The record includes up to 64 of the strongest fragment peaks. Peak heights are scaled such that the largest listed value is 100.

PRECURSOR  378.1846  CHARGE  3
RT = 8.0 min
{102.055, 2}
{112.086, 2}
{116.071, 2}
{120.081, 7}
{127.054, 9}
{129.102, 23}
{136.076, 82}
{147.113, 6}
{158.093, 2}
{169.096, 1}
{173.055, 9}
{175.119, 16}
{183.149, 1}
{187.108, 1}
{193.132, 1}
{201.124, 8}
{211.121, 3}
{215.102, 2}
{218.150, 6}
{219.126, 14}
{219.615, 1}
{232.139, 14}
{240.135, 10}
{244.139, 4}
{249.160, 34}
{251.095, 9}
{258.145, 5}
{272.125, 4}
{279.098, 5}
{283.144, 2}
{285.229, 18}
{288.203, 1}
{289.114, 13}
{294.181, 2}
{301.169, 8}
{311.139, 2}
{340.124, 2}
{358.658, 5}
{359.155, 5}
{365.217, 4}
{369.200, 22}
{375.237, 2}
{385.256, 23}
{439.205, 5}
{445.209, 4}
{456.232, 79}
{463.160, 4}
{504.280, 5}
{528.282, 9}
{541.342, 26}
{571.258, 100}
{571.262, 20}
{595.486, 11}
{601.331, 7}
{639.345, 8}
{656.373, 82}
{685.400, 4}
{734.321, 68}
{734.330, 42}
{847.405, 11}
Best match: DGILYDSHGR
Confidence: very strong
Close rivals: none close
Theoretical neutral mass: 1131.5309 Da | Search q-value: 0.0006 | Precursor neutral mass: 1131.532 Da
Interpreted peaks:
{102.055, 2} unassigned
{112.086, 2} Imm-R-NH3
{116.071, 2} unassigned
{120.081, 7} unassigned
{127.054, 9} unassigned
{129.102, 23} unassigned
{136.076, 82} Imm-Y
{147.113, 6} unassigned
{158.093, 2} y1-NH3
{169.096, 1} unassigned
{173.055, 9} b2
{175.119, 16} y1
{183.149, 1} unassigned
{187.108, 1} unassigned
{193.132, 1} unassigned
{201.124, 8} unassigned
{211.121, 3} unassigned
{215.102, 2} unassigned
{218.150, 6} unassigned
{219.126, 14} unassigned
{219.615, 1} y4-H2O²⁺
{232.139, 14} y2
{240.135, 10} unassigned
{244.139, 4} unassigned
{249.160, 34} unassigned
{251.095, 9} unassigned
{258.145, 5} a3
{272.125, 4} unassigned
{279.098, 5} internal YD
{283.144, 2} unassigned
{285.229, 18} unassigned
{288.203, 1} unassigned
{289.114, 13} unassigned
{294.181, 2} unassigned
{301.169, 8} unassigned
{311.139, 2} unassigned
{340.124, 2} internal DSH
{358.658, 5} y6-H2O²⁺
{359.155, 5} y6-NH3²⁺
{365.217, 4} unassigned
{369.200, 22} y3
{375.237, 2} unassigned
{385.256, 23} unassigned
{439.205, 5} y4-NH3
{445.209, 4} unassigned
{456.232, 79} y4
{463.160, 4} unassigned
{504.280, 5} unassigned
{528.282, 9} unassigned
{541.342, 26} unassigned
{571.258, 100} y5
{571.262, 20} unassigned
{595.486, 11} unassigned
{601.331, 7} unassigned
{639.345, 8} unassigned
{656.373, 82} unassigned
{685.400, 4} unassigned
{734.321, 68} y6
{734.330, 42} unassigned
{847.405, 11} y7

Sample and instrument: The digesting enzyme was trypsin.